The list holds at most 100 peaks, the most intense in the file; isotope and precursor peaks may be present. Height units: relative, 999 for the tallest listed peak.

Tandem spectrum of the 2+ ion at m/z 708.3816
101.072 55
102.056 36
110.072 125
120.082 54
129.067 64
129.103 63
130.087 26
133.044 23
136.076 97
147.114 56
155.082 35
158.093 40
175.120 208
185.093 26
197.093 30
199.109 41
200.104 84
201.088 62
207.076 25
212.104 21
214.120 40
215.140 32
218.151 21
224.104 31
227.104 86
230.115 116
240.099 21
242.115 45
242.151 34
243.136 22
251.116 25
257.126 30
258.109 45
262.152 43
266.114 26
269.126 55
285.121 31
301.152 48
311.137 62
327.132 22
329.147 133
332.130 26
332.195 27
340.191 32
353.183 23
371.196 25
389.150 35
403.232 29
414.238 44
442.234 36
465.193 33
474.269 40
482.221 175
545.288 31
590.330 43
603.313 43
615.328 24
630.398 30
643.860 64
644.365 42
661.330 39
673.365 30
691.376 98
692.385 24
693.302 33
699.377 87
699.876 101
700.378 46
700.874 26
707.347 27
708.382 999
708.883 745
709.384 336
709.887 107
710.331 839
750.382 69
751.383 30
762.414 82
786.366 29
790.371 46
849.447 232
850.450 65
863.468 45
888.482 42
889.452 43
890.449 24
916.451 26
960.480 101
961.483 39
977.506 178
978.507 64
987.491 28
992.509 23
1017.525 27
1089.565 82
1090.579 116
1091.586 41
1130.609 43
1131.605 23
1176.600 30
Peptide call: ERLEEELQTIR (prob. 90%)
Modifications: none
Elemental formula: C59H102N18O22
Calculated mass: 1414.7416 Da
Share of listed intensity explained: 39%
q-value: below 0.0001
Taxon: Candida albicans
Measured neutral mass: 1414.749 Da
Order taken from the database: L7-I10
Fragment ions: 101.072 (imm(Q)), 102.056 (a1), 158.093 (y1-NH3), 175.120 (y1), 269.126 (b2-NH3), 630.398 (y5), 643.860 (y10²⁺), 644.365 (y10²⁺ iso1), 699.377 (prec-H2O²⁺), 699.876 (prec-NH3²⁺), 700.378 (prec-NH3²⁺ iso1), 700.874 (prec-NH3²⁺ iso2), 708.382 (prec²⁺), 708.883 (prec²⁺ iso1), 709.384 (prec²⁺ iso2), 709.887 (prec²⁺ iso3), 786.366 (b6), 888.482 (y7), 1017.525 (y8), 1130.609 (y9), 1131.605 (y9 iso1)

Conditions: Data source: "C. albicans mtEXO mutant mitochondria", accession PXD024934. Sample origin: Candida albicans. Recorded for this sample: material: isolated mitochondria; extract: FASP trypsin digest. Digestion enzyme: trypsin. Spectra from LTQ Orbitrap Elite, fragmentation method HCD.